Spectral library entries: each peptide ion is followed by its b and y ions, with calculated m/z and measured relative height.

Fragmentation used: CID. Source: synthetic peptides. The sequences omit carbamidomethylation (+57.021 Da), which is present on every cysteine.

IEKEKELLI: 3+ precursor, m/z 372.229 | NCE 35
[
132.102, 10 <y1+>
243.134, 7 <b2+>
245.186, 1 <y2+>
358.270, 2 <y3+>
435.750, 3 <b7++>
436.776, 2 <y7++>
492.292, 100 <b8++>
500.271, 2 <b4+>
501.298, 9 <y8++>
870.493, 2 <b7+>
]

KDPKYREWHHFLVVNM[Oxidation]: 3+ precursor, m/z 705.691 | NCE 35
[
244.129, 7 <b2+>
280.096, 10 <y2+>
379.165, 6 <y3+>
459.246, 1 <b7++>
469.277, 1 <b4+>
478.233, 3 <y4+>
552.285, 1 <b8++>
591.317, 2 <y5+>
599.795, 1 <y9++>
620.815, 8 <b9++>
632.340, 3 <b5+>
664.316, 3 <y10++>
689.344, 7 <b10++>
738.385, 2 <y6+>
762.878, 9 <b11++>
788.441, 1 <b6+>
819.420, 19 <b12++>
823.898, 2 <y12++>
868.955, 67 <b13++>
875.444, 4 <y7+>
887.946, 1 <y13++>
917.484, 1 <b7+>
918.489, 84 <b14++>
936.472, 100 <y14++>
975.510, 61 <b15++>
993.986, 25 <y15++>
]

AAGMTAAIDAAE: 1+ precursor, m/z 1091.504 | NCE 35
[
503.228, 4 <b6+>
574.265, 15 <b7+>
589.283, 8 <y6+>
660.320, 15 <y7+>
687.349, 27 <b8+>
761.368, 8 <y8+>
802.376, 38 <b9+>
873.413, 69 <b10+>
944.451, 100 <b11+>
949.430, 4 <y10+>
1020.467, 8 <y11+>
]

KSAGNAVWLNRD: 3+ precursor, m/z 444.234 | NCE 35
[
259.140, 8 <y4++>
265.140, 9 <b6++>
290.146, 1 <y2+>
314.674, 55 <b7++>
344.193, 4 <b4+>
352.180, 100 <y5++>
401.714, 4 <y6++>
404.189, 34 <y3+>
407.714, 27 <b8++>
458.236, 3 <b5+>
464.256, 17 <b9++>
517.273, 39 <y4+>
521.277, 1 <b10++>
529.273, 62 <b6+>
599.328, 11 <b11++>
601.799, 2 <y11++>
628.341, 56 <b7+>
703.352, 89 <y5+>
814.421, 6 <b8+>
]

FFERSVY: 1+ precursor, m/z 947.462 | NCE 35
[
295.144, 12 <b2+>
424.187, 12 <b3+>
524.283, 94 <y4+>
580.288, 93 <b4+>
653.325, 23 <y5+>
667.320, 57 <b5+>
766.388, 100 <b6+>
800.394, 9 <y6+>
]

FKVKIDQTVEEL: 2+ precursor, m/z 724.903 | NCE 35
[
261.145, 3 <y2+>
276.171, 7 <b2+>
375.239, 9 <b3+>
390.187, 5 <y3+>
430.255, 1 <b7++>
480.779, 3 <b8++>
489.255, 4 <y4+>
503.334, 7 <b4+>
530.313, 4 <b9++>
537.787, 3 <y9++>
587.322, 8 <y10++>
590.303, 10 <y5+>
594.835, 26 <b10++>
616.418, 23 <b5+>
651.369, 7 <y11++>
659.356, 100 <b11++>
731.445, 8 <b6+>
833.389, 3 <y7+>
859.504, 12 <b7+>
946.473, 6 <y8+>
960.551, 10 <b8+>
1059.620, 43 <b9+>
1074.568, 10 <y9+>
1173.636, 15 <y10+>
1188.662, 25 <b10+>
]

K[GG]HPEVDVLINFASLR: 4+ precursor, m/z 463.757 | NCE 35
[
175.119, 2 <y1+>
190.606, 1 <b2++>
274.136, 1 <b6+++>
288.203, 6 <y2+>
297.174, 19 <y5++>
344.854, 6 <b8+++>
354.195, 31 <y6++>
375.235, 41 <y3+>
380.204, 12 <b2+>
382.549, 34 <b9+++>
410.737, 13 <y7++>
420.563, 21 <b10+++>
446.272, 68 <y4+>
469.586, 13 <b11+++>
477.257, 1 <b3+>
493.265, 14 <b12+++>
516.814, 97 <y9++>
522.275, 5 <b13+++>
537.295, 2 <y14+++>
559.970, 4 <b14+++>
573.319, 100 <b9++>
574.327, 36 <y10++>
593.341, 25 <y5+>
606.299, 1 <b4+>
630.341, 76 <b10++>
703.875, 6 <b11++>
705.368, 6 <b5+>
707.383, 22 <y6+>
739.394, 2 <b12++>
820.395, 2 <b6+>
919.463, 5 <b7+>
1032.547, 2 <b8+>
]

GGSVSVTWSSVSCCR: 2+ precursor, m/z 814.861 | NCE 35
[
301.151, 29 <b4+>
335.150, 9 <y2+>
388.183, 5 <b5+>
487.251, 8 <b6+>
495.180, 32 <y3+>
521.216, 1 <y8++>
571.740, 6 <y9++>
582.212, 100 <y4+>
588.299, 6 <b7+>
621.274, 3 <y10++>
664.790, 5 <y11++>
681.281, 19 <y5+>
714.324, 33 <y12++>
757.840, 13 <y13++>
768.313, 55 <y6+>
774.378, 14 <b8+>
786.351, 64 <y14++>
855.345, 87 <y7+>
861.410, 8 <b9+>
948.442, 4 <b10+>
1041.424, 50 <y8+>
1047.510, 13 <b11+>
1134.543, 10 <b12+>
1142.472, 85 <y9+>
1241.540, 23 <y10+>
1294.573, 5 <b13+>
1328.572, 40 <y11+>
1454.604, 6 <b14+>
]

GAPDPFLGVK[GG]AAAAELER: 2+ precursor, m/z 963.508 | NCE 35
[
417.246, 5 <y3+>
546.288, 6 <y4+>
585.267, 3 <b6+>
614.836, 2 <y11++>
617.325, 10 <y5+>
671.378, 6 <y12++>
688.362, 13 <y6+>
698.351, 10 <b7+>
744.912, 1 <y13++>
755.372, 3 <b8+>
759.400, 14 <y7+>
793.438, 100 <y14++>
830.437, 21 <y8+>
854.441, 8 <b9+>
899.478, 85 <y16++>
934.997, 3 <y17++>
1072.575, 28 <y9+>
1096.579, 6 <b10+>
1167.616, 5 <b11+>
1171.643, 8 <y10+>
1228.664, 51 <y11+>
1238.653, 5 <b12+>
1309.690, 5 <b13+>
1341.749, 12 <y12+>
1380.727, 3 <b14+>
1488.817, 2 <y13+>
1509.770, 2 <b15+>
1585.870, 5 <y14+>
1700.897, 1 <y15+>
1751.896, 2 <b17+>
]

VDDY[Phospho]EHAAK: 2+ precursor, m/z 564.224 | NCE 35
[
215.103, 4 <b2+>
218.150, 3 <y2+>
289.187, 3 <y3+>
330.130, 4 <b3+>
399.663, 4 <y6++>
426.246, 7 <y4+>
457.176, 32 <y7++>
491.171, 1 <b8++>
514.690, 41 <y8++>
555.289, 100 <y5+>
573.159, 1 <b4+>
702.202, 6 <b5+>
798.318, 8 <y6+>
839.261, 5 <b6+>
910.298, 5 <b7+>
913.345, 19 <y7+>
981.335, 6 <b8+>
1028.372, 8 <y8+>
]

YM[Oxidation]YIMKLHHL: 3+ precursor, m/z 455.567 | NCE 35
[
132.102, 1 <y1+>
136.078, 5 <imm(Y)>
260.156, 5 <y4++>
269.161, 8 <y2+>
311.106, 12 <b2+>
324.203, 4 <y5++>
389.723, 15 <y6++>
406.220, 9 <y3+>
423.698, 6 <b6++>
446.265, 22 <y7++>
474.169, 3 <b3+>
480.240, 1 <b7++>
519.304, 14 <y4+>
527.797, 100 <y8++>
548.770, 5 <b8++>
587.253, 6 <b4+>
601.315, 44 <y9++>
617.299, 18 <b9++>
647.399, 5 <y5+>
718.294, 3 <b5+>
778.439, 5 <y6+>
]

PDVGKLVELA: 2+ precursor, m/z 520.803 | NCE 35
[
203.139, 12 <y2+>
213.087, 34 <b2+>
312.155, 13 <b3+>
332.182, 6 <y3+>
355.216, 6 <b7++>
365.229, 1 <y7++>
369.177, 5 <b4+>
414.763, 3 <y8++>
419.737, 14 <b8++>
431.250, 7 <y4+>
472.277, 4 <y9++>
476.279, 100 <b9++>
497.272, 21 <b5+>
544.334, 4 <y5+>
610.356, 13 <b6+>
672.429, 4 <y6+>
709.424, 35 <b7+>
729.451, 35 <y7+>
828.519, 45 <y8+>
838.467, 45 <b8+>
943.546, 14 <y9+>
951.551, 6 <b9+>
]